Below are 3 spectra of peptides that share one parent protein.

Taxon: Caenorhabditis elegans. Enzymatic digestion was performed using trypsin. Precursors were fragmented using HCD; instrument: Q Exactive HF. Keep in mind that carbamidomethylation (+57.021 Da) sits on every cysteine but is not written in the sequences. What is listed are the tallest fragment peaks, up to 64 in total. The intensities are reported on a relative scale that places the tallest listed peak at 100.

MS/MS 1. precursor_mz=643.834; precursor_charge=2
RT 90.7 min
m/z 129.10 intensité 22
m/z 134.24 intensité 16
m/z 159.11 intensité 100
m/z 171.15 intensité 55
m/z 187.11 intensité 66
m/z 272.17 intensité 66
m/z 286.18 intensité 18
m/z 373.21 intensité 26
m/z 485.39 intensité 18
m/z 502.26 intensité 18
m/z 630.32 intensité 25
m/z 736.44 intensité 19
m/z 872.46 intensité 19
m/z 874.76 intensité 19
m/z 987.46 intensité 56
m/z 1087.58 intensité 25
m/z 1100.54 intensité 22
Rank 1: SVLDEIQTEPR
How sure: 0.99
Fragment assignments: 272.17 [y2], 502.26 [y4], 630.32 [y5], 872.46 [y7], 987.46 [y8], 1100.54 [y9], 187.11 [b2], 159.11 [a2]

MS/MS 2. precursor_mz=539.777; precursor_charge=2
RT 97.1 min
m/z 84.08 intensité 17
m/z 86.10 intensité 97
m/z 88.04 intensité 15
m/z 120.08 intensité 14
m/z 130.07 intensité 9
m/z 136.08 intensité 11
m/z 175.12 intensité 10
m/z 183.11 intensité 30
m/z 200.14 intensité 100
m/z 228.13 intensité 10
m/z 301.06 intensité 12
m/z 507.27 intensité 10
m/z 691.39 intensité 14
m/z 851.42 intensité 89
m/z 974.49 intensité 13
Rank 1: NICALNAFR
How sure: 0.99
Fragment assignments: 175.12 [y1], 507.27 [y4], 691.39 [y6], 851.42 [y7], 228.13 [b2], 200.14 [a2], 86.10 [imm(L/I)], 120.08 [imm(F)]

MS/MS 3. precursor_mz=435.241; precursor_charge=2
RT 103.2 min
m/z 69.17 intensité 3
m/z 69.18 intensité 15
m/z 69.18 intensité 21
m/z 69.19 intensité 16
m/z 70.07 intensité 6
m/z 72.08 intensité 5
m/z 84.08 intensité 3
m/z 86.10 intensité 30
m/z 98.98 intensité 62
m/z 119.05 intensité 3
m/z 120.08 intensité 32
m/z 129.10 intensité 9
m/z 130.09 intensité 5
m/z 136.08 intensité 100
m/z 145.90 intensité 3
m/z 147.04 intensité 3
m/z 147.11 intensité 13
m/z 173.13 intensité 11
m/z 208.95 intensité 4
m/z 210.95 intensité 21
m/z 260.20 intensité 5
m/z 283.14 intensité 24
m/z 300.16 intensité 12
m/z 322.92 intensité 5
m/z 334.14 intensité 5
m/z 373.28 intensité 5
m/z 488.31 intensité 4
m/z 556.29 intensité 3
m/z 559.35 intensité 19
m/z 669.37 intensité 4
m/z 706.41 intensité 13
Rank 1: YFADLLK
How sure: 0.99
Fragment assignments: 147.11 [y1], 260.20 [y2], 373.28 [y3], 488.31 [y4], 559.35 [y5], 706.41 [y6], 129.10 [y1-H2O], 130.09 [y1-NH3], 283.14 [a2], 300.16 [int. ADL], 334.14 [int. FAD], 84.08 [imm(K-NH3)], 86.10 [imm(L/I)], 120.08 [imm(F)], 136.08 [imm(Y)]

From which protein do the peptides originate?
AMP deaminase (ampd-1, A0A2C9C377).

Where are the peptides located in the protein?
SVLDEIQTEPR (266-276), YFADLLK (602-608), NICALNAFR (751-759).

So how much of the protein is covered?
27 of 948 residues, which is 3%.